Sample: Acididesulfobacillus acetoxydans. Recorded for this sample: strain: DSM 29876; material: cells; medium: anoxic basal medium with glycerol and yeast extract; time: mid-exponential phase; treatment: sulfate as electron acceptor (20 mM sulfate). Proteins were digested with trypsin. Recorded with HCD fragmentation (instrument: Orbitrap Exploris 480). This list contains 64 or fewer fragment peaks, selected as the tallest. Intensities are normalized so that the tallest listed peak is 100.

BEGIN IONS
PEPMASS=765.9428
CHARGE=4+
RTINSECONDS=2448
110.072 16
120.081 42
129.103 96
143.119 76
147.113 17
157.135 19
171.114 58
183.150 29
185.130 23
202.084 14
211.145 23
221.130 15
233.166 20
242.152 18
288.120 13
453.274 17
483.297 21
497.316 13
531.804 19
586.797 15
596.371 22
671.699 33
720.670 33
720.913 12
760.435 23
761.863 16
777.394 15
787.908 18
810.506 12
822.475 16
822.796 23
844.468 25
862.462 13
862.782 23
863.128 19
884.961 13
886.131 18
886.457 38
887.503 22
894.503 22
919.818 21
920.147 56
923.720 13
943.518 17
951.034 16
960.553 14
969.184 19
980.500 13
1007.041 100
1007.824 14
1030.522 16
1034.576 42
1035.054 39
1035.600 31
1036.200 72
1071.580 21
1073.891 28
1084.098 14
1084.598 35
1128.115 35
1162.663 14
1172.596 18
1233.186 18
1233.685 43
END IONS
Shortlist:
  IAAAGLVPIIEPEVDILSADKAESERLLK (confidence 90%)
Modified residues: none | Chemical formula: C137H234N34O44 | Calculated mass: 3059.7118 Da | Bond coverage: 8 of 28 | From protein: fructose-bisphosphate aldolase (DEACI_0562, A0A8S0WYF7) | Precursor neutral mass: 3059.742 Da
Assignments:
ion	m/z
y1-18	129.103
y1	147.113
a2	157.135
b2	185.130
b6	497.316
b7	596.371
y18(3+)	671.699
y15(2+)	844.468
y18(2+)	1007.041
y19(2+)	1071.580
y20(2+)	1128.115
y22(2+)	1233.186
y22(2+) iso1	1233.685